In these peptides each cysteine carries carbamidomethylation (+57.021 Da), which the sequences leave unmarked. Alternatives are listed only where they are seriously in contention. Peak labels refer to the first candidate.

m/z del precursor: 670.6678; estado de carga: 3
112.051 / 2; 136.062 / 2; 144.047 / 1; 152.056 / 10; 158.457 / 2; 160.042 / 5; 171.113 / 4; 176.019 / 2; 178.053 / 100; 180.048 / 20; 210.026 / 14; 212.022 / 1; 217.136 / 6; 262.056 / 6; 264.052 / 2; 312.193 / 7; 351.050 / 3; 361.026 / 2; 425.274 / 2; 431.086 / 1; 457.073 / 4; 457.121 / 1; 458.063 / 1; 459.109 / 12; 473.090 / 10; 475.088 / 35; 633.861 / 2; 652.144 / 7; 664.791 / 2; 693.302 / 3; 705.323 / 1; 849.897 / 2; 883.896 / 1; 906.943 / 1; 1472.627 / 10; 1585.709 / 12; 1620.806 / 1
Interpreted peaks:
171.113  a2
312.193  b3
425.274  b4
664.791  y11++
693.302  y12++
849.897  y15++
1472.627  y13
1585.709  y14
Proposed peptides:
#1 TPLIISGPAEDSSEM[+15.9949]YKR (90%)
Molecular formula: C86H140N22O31S
Calculated monoisotopic mass: 2008.9776 Da
Share of listed intensity explained: 15%
Bonds covered: 5 of 17
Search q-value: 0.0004
From protein: Protein translocase subunit SecA (secA, Q8X996)
Taxon: Escherichia coli

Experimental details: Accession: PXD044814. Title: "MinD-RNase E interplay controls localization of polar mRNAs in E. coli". This one is from Escherichia coli. Sample details: strain: chi1488 (minicell-producing); material: minicells (cell poles); extract: anti-GFP pull-down of MS2-GFP-bound RNA, on-bead tryptic digest. Digestion of the proteins employed trypsin. Measured on Q Exactive Plus. Fragment peaks have been charge-reduced to 1+ wherever their charge could be determined.